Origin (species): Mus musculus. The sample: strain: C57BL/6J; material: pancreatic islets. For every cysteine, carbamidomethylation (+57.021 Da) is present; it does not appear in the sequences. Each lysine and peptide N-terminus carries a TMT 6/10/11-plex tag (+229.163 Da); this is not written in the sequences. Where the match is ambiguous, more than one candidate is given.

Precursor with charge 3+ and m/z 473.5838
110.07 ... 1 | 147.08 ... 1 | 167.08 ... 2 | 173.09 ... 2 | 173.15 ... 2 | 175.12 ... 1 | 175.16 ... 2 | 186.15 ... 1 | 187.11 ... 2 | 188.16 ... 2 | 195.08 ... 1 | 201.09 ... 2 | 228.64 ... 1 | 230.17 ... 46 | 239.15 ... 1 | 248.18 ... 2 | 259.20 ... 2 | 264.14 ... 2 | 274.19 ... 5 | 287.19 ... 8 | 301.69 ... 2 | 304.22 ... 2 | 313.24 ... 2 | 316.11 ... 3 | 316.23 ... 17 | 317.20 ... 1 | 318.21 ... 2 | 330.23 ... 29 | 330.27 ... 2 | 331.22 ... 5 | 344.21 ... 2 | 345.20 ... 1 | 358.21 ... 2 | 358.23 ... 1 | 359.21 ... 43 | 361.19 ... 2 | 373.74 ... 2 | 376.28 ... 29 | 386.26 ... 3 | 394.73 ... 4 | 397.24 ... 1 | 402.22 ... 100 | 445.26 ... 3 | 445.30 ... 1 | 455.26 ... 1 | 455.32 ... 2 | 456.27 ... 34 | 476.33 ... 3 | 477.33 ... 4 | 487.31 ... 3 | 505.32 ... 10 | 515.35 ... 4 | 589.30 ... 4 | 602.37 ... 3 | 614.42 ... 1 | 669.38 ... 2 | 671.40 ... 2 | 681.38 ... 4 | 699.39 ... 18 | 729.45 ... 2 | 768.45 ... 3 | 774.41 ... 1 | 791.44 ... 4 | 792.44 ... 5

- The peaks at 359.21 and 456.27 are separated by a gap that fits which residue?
  The gap comes to 97.06. The residue that fits is proline (P), residue mass 97.05.

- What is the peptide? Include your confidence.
  EPS[Phospho]PPPEK (0.98)

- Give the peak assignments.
  y1 376.28
y2 505.32
y3 602.37
y3^2 301.69
b1 359.21
b2 456.27
y2-H2O 487.31
a1 331.22
intact tag 230.17

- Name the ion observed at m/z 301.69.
  m/z 301.69 is labelled y3^2, which refers to the last 3 residues (PEK), charge 2+.

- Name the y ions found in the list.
  y1, y2 and y3.

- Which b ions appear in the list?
  b1 and b2.